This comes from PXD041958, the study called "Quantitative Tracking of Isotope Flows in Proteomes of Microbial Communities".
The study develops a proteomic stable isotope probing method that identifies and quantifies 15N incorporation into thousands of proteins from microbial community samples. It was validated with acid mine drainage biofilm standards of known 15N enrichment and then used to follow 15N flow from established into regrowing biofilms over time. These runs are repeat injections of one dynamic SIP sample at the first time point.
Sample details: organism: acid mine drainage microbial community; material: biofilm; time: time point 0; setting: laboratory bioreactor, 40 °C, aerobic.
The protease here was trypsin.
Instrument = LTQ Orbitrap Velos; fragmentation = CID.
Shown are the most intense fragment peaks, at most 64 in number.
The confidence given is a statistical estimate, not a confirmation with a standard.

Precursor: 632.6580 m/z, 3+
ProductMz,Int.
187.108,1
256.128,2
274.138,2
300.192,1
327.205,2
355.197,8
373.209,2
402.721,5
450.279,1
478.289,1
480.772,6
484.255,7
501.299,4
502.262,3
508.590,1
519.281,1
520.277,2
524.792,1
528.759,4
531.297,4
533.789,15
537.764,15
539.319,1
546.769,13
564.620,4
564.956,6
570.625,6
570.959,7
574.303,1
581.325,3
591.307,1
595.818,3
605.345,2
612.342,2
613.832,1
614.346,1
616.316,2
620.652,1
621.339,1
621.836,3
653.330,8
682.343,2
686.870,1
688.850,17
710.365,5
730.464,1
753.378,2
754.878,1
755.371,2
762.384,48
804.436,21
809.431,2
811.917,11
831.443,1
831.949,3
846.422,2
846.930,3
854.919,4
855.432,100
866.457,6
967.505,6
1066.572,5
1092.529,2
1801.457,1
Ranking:
- SVSVFADETRPYLQGAR (0.99)
Modified residues: none; Chemical formula: C83H130N24O27; Monoisotopic mass: 1894.9537 Da; Matched intensity: 73%; Bond coverage: 9 of 16; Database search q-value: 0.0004; Neutral mass: 1894.952 Da
Assigned peaks: [(187.108, "b2"), (256.128, "b3-H2O"), (274.138, "b3"), (355.197, "b4-H2O"), (373.209, "b4"), (402.721, "y7^2+"), (480.772, "y8^2+"), (502.262, "b5-H2O"), (520.277, "b5"), (531.297, "y9^2+"), (537.764, "b10-H2O^2+"), (546.769, "b10^2+"), (570.625, "y15^3+"), (570.959, "y15^3+ iso1"), (595.818, "y10^2+"), (653.330, "y11^2+"), (688.850, "y12^2+"), (753.378, "y13-H2O^2+"), (762.384, "y13^2+"), (804.436, "y7"), (811.917, "y14^2+"), (846.422, "y15-H2O^2+"), (846.930, "y15-H2O^2+ iso1"), (855.432, "y15^2+"), (1092.529, "b10")]